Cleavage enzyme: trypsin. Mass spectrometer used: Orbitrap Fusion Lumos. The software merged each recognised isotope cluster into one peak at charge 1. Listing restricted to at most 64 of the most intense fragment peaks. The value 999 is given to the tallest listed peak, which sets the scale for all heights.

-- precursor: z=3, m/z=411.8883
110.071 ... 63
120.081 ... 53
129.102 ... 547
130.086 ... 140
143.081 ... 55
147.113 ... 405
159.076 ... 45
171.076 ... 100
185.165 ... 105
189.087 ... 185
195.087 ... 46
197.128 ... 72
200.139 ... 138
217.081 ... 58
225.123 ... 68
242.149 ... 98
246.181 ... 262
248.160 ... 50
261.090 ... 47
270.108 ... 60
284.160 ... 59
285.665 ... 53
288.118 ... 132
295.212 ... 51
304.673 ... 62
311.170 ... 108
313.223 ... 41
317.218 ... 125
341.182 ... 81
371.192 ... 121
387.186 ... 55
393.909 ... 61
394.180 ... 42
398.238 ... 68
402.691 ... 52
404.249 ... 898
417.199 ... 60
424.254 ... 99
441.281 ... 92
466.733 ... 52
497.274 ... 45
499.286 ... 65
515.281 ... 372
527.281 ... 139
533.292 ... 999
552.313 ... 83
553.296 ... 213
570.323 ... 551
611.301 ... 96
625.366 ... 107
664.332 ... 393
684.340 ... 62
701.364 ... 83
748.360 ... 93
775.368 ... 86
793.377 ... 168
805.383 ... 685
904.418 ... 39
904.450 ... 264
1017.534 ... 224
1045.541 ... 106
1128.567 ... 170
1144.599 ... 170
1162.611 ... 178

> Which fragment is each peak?
y(1) at 147.113; y(2) at 246.181; y(3) at 317.218; y(4) at 404.249; y(5) at 533.292; y(6) at 664.332; y(7) at 793.377; y(10) at 1162.611; b(2) at 200.139; b(3) at 313.223; b(4) at 441.281; b(5) at 570.323; b(5) 2+ at 285.665; b(6) at 701.364; y(1)-H2O at 129.102; y(1)-NH3 at 130.086; y(5)-H2O at 515.281; y(7)-H2O at 775.368; y(10)-H2O at 1144.599; b(3)-H2O at 295.212; b(4)-NH3 at 424.254; b(5)-H2O at 552.313; b(5)-NH3 at 553.296; b(6)-NH3 at 684.340; internal SA at 159.076; internal ES-CO at 189.087; internal ES at 217.081; internal LQ at 242.149; internal EM at 261.090; internal ESA-H2O at 270.108; internal ESA at 288.118; internal LQE at 371.192; internal ESAV at 387.186; internal KLQE at 499.286

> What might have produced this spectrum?
1. AKLQEMESAVK [0.99]

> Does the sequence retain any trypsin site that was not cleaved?
1 left uncut: after K2.